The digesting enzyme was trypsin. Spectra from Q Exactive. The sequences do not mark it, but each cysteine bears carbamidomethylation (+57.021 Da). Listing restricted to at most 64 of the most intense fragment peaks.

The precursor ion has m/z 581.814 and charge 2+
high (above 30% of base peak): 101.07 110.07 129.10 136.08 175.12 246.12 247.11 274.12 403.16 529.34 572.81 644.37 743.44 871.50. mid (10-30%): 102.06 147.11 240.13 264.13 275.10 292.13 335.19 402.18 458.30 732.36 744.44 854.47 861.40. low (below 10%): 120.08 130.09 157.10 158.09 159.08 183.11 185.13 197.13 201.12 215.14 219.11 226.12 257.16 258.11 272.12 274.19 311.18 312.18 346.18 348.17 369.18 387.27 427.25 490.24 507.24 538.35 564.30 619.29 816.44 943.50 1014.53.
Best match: QYQVDAAIVR
Certainty: almost certain, 99%
Mods: none; Formula: C51H83N15O16; Calculated mass: 1161.6142 Da; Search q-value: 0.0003; Measured neutral mass: 1161.613 Da; Residues whose order the peaks leave open: Q1-Y2
Assignments:
y1 +R: 175.12
y2 +V: 274.19
y3 +I: 387.27
y4 +A: 458.30
y5 +A: 529.34
y6 +D: 644.37
y7 +V: 743.44
y8 +Q: 871.50
b2 +QY: 292.13
y1-17: 158.09
y2-17: 257.16
y8-17: 854.47
y8-18^2: 427.25
b2-18: 274.12
b2-17: 275.10
b3-18: 402.18
b3-17: 403.16
a1: 101.07
a2: 264.13
p-18^2: 572.81
int(AI): 185.13
int(DAA): 258.11
Imm-Y: 136.08